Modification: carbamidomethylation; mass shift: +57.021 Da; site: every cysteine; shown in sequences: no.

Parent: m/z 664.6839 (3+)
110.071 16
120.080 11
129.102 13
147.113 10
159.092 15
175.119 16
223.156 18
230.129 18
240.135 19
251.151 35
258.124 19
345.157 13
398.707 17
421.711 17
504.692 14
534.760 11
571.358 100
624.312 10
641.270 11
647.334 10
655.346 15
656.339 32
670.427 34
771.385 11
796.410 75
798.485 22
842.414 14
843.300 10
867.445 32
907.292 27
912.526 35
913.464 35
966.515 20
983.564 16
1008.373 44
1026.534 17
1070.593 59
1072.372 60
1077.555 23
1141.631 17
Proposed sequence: AHIATGGYAALVAPGTGTAHR (0.90)
Mods: none
Elemental formula: C87H138N28O26
Calculated monoisotopic mass: 1991.0337 Da
Precursor error: -1.9 ppm
Share of listed intensity explained: 28%
Bond coverage: 7 of 20
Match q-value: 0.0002
Residues the ladder does not order: A1-Y8, P14-H20
Matched peaks:
mz,ion
110.071,immonium H
175.119,y1
398.707,y8^2
421.711,b9^2
624.312,y6-H2O
771.385,b8
796.410,y8
842.414,b9
867.445,y9
913.464,b10
966.515,y10
1026.534,b11

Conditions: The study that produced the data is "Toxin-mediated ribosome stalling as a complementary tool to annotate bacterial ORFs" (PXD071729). Origin (species): Mycobacterium tuberculosis H37Rv. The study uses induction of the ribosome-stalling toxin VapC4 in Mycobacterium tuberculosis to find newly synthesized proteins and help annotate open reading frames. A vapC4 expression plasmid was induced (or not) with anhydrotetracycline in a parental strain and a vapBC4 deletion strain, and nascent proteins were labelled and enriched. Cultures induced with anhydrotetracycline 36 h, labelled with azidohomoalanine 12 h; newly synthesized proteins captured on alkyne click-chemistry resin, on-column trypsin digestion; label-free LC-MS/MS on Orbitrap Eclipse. The sample was digested using trypsin. The peptides were measured on Orbitrap Eclipse.